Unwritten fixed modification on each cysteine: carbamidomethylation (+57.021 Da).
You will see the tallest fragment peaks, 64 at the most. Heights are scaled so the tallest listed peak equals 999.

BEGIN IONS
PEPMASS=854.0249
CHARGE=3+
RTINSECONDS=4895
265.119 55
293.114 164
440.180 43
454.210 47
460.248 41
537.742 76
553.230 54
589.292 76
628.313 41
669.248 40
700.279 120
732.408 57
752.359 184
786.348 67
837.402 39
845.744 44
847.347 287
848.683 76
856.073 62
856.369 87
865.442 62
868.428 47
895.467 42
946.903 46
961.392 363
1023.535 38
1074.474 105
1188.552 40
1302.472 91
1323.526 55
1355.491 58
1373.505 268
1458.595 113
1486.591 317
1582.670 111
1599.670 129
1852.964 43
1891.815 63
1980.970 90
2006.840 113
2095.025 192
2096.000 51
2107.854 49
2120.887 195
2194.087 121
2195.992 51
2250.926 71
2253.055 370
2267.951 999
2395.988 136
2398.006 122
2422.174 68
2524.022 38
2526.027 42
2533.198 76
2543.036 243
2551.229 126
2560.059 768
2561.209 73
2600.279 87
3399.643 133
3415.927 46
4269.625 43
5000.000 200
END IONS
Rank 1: YEFNDSDRDCALLNFDMFCK, probability 99%
Elemental formula: C110H158N28O37S3; Calculated monoisotopic mass: 2559.0505 Da; Precursor mass error: +0.9 ppm; Precursor neutral mass: 2559.053 Da; Stretches of unproven order: Y1-E2, S6-C10, D16-M17, F18-K20
Ions assigned: 2267.951: y18 | 2560.059: prec | 961.392: y7 | 1486.591: b12 | 847.347: y6 | 1373.505: b11 | 2120.887: y17 | 293.114: b2 | 1599.670: b13 | 700.279: y5 | 1458.595: a12 | 2006.840: y16 | 1074.474: y8 | 1302.472: b10 | 537.742: y8^2 | 2250.926: y18-NH3 | 1891.815: y15 | 1355.491: b11-H2O | 265.119: a2 | 454.210: y3 | 440.180: b3 | 669.248: b5

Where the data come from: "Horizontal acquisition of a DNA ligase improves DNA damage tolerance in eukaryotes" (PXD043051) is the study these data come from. Sample: Adineta vaga. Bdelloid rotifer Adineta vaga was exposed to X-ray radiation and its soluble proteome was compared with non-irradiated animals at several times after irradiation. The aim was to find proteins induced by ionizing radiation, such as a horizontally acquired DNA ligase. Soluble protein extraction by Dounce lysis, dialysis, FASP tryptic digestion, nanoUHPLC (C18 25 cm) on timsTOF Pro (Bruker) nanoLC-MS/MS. Conditions of this sample: material: whole animal soluble protein extract. For digestion, trypsin was used. Instrument = timsTOF Pro.